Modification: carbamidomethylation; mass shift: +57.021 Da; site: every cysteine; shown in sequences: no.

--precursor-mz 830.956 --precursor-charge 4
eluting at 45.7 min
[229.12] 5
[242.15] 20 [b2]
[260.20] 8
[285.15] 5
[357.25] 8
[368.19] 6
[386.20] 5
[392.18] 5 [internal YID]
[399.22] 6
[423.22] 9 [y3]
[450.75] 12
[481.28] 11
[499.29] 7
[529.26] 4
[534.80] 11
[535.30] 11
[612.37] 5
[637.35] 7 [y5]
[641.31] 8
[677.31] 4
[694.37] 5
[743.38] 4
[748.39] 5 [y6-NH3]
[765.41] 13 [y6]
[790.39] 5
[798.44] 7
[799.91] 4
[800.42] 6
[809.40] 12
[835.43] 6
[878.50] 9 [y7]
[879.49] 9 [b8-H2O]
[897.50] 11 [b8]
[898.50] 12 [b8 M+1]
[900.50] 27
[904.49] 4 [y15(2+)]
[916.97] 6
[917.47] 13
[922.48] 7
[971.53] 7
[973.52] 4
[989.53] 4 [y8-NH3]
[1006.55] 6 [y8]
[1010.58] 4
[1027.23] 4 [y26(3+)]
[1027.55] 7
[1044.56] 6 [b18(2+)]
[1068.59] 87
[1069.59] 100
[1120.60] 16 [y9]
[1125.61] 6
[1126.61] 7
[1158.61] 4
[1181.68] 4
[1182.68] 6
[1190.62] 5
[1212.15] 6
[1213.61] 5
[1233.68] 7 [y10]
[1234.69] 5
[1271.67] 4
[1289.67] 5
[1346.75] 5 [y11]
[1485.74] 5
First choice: IQVSNNLKPYIDKFQDALINQIQTIFEK
Match confidence: fairly high
Competing matches: none close
Calculated monoisotopic mass: 3319.7816 Da; Explained intensity: 24%; Bonds covered: 11 of 27; Protein match: Neuraminyllactose-binding hemagglutinin (C2R72_00370, A0A2T6VYG6); Protein positions: 55-82; Taxon: Helicobacter pylori; Neutral mass: 3319.795 Da; Residues the ladder does not order: I1-Q2, V3-K8, P9-K13, F14-A17, T24-I25, F26-K28

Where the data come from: Conditions of this sample: organism: Helicobacter pylori. Proteins were proteolysed with trypsin.